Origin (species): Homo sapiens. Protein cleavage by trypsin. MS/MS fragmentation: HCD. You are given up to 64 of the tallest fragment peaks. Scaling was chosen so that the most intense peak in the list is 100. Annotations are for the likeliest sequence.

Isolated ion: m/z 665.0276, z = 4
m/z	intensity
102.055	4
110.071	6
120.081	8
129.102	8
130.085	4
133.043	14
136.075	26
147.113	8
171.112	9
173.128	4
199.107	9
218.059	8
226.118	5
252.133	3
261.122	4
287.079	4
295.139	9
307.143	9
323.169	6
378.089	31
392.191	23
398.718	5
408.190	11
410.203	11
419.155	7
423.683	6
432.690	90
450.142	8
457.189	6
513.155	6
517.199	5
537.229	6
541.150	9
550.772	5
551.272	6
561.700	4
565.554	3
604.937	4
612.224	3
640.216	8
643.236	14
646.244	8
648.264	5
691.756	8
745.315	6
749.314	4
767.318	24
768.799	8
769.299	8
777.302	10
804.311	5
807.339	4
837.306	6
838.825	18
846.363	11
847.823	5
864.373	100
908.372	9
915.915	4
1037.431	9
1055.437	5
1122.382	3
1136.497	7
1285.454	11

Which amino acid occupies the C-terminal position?
Lysine, i.e. K.

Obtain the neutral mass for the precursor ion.
Result 2656.081 Da; calc: (m/z − 1.00728) × 4.

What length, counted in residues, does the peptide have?
It contains 23 residues.

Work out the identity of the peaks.
102.055 = immonium E, 110.071 = immonium H, 129.102 = y1-H2O, 130.085 = y1-NH3, 133.043 = a1, 136.075 = immonium Y, 147.113 = y1, 171.112 = internal PT-CO, 199.107 = internal PT, 218.059 = b2, 226.118 = internal PGA, 252.133 = internal PPG, 261.122 = internal YP, 307.143 = y2, 323.169 = internal PPGA, 378.089 = b3, 408.190 = y3, 410.203 = internal PPGAS, 423.683 = y7-H2O++, 432.690 = y7++, 457.189 = internal PTEE, 513.155 = a4, 517.199 = internal DTHY, 537.229 = y4, 541.150 = b4, 561.700 = b9++, 612.224 = a5, 640.216 = b5, 643.236 = b10++, 648.264 = y5-H2O, 691.756 = b11++, 749.314 = y6-H2O, 767.318 = y6, 768.799 = b13++, 769.299 = b13++ isotope, 804.311 = b14++, 838.825 = b15-H2O++, 846.363 = y7-H2O, 847.823 = b15++, 864.373 = y7, 1122.382 = b9, 1285.454 = b10

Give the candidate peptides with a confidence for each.
C[Carbamidomethyl]GC[Carbamidomethyl]YVEDTHYPPGASVPTEETC[Carbamidomethyl]K
Reliability: high
Other possibilities: none close

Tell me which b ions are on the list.
b2, b3, b4, b5, b9, b10, b11, b13, b14 and b15.